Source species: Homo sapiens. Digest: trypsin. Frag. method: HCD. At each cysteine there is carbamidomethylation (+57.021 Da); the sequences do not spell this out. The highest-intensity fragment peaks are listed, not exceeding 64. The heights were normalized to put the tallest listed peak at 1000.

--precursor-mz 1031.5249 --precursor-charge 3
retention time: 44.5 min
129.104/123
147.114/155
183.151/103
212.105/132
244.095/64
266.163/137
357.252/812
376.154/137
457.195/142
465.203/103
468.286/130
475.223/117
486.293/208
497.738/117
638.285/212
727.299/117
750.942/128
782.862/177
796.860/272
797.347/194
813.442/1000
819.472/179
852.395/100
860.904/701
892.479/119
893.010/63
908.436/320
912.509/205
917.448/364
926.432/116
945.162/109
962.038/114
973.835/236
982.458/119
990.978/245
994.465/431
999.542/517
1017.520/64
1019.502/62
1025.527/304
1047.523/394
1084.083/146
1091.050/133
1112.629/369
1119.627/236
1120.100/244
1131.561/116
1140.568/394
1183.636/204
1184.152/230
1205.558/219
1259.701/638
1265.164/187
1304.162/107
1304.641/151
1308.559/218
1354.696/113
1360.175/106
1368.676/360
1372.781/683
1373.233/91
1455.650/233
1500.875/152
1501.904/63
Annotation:
147.114: y1
357.252: y3
486.293: y4
813.442: y7
912.509: y8
999.542: y9
1112.629: y10
1259.701: y11
1372.781: y12
1500.875: y13
750.942: y13^2+
819.472: y14^2+
893.010: y15^2+
1084.083: y18^2+
1183.636: y20^2+
1265.164: y21^2+
727.299: b7
926.432: b9
1308.559: b12
1455.650: b13
796.860: b14^2+
860.904: b15^2+
917.448: b16^2+
990.978: b17^2+
1047.523: b18^2+
1091.050: b19^2+
1140.568: b20^2+
1304.162: b23^2+
1368.676: b24^2+
129.104: y1-18
468.286: y4-18
244.095: b3-18
852.395: b15-17^2+
908.436: b16-18^2+
982.458: b17-17^2+
1131.561: b20-18^2+
1360.175: b24-17^2+
1025.527: p-18^3+
266.163: int HK
457.195: int PTEE
Potential peptides:
1. SSSSSQYKANMHFHKLFLSVPTEEPLK (99%)
Mods: none
Formula: C139H214N36O42S
Monoisotopic mass: 3091.5437 Da
Mass error: +3.0 ppm
Matched intensity: 74%
Bond coverage: 15 of 26
Protein: GRAM domain-containing protein 2B (GRAMD2B, Q96HH9)
Location: 100-126
Residues the ladder does not order: S1-Q6, K8-A9, N10-H12, P21-E23, P25-L26